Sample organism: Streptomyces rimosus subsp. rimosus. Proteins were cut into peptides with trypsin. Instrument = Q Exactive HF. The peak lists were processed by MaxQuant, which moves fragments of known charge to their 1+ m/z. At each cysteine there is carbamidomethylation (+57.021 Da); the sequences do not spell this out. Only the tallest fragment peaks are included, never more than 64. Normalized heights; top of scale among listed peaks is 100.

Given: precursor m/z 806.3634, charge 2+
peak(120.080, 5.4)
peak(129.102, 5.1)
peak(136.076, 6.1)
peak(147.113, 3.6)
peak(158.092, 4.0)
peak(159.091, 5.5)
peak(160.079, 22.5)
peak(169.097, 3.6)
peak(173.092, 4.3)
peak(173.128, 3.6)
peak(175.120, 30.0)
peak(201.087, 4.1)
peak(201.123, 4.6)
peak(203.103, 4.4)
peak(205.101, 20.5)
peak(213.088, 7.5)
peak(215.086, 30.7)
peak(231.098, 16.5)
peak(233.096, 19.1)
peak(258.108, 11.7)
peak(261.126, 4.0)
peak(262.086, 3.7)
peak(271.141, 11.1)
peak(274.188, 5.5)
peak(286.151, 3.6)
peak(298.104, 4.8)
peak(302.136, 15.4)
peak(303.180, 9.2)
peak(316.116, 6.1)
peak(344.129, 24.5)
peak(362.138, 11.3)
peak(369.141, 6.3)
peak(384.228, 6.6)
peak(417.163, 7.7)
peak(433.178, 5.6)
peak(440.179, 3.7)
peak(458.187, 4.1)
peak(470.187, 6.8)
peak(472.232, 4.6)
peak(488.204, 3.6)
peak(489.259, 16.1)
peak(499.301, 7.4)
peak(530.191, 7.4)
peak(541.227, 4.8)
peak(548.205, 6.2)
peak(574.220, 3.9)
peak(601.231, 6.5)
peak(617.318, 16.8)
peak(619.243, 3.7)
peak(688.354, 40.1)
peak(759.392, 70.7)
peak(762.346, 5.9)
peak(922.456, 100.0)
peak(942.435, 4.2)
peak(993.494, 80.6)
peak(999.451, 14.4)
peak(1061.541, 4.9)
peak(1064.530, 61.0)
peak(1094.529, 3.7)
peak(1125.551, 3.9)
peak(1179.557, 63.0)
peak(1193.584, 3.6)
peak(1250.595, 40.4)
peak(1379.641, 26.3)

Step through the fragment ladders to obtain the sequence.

From precursor m/z 806.3634 and charge 2+, the neutral mass comes to 1610.712 Da.

The y-ion series, read from the C-terminus, with a start of 19.018 (water plus a proton):
y1 175.120: +156.102 = R
y2 303.180: +128.060 = Q
y3 489.259: +186.079 = W
y4 617.318: +128.059 = Q
y5 688.354: +71.036 = A
y6 759.392: +71.038 = A
y7 922.456: +163.064 = Y
y8 993.494: +71.038 = A
y9 1064.530: +71.036 = A
y10 1179.557: +115.027 = D
y11 1250.595: +71.038 = A
y12 1379.641: +129.046 = E
From the end of the y ladder to the whole peptide (MH+): 232.08 = a gap, perhaps M + T

The b-ion series, read from the N-terminus, with a start of 1.007 (one proton):
b2 233.096: +232.089 = a gap, perhaps M + T
b3 362.138: +129.042 = E
b4 433.178: +71.040 = A
b5 548.205: +115.027 = D
b6 619.243: +71.038 = A

These singly charged ions give only part of the sequence: [232.089 Da]EADAAYAAQWQR.

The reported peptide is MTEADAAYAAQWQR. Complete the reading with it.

The gap of 232.089 is MT, calculated 232.088.
Total: 1610.715 Da calculated, 1610.712 Da from the precursor.

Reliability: firm, 99%
Peak annotations: {"922.456": "y7", "993.494": "y8", "759.392": "y6", "1179.557": "y10", "1064.530": "y9", "1250.595": "y11", "688.354": "y5", "215.086": "b2-H2O", "175.120": "y1", "1379.641": "y12", "344.129": "b3-H2O", "205.101": "a2", "233.096": "b2", "617.318": "y4", "231.098": "internal TE", "489.259": "y3", "302.136": "internal TEA", "258.108": "internal ADA", "362.138": "b3", "271.141": "internal AAQ", "303.180": "y2", "417.163": "internal TEAD", "213.088": "internal TE-H2O", "530.191": "b5-H2O", "601.231": "b6-H2O", "548.205": "b5", "136.076": "imm. Y", "316.116": "internal EAD", "433.178": "b4", "159.091": "imm. W", "298.104": "internal EAD-H2O", "472.232": "y3-NH3", "203.103": "internal TE-CO", "173.092": "internal EA-CO", "201.087": "internal EA", "158.092": "y1-NH3", "619.243": "b6", "286.151": "y2-NH3"}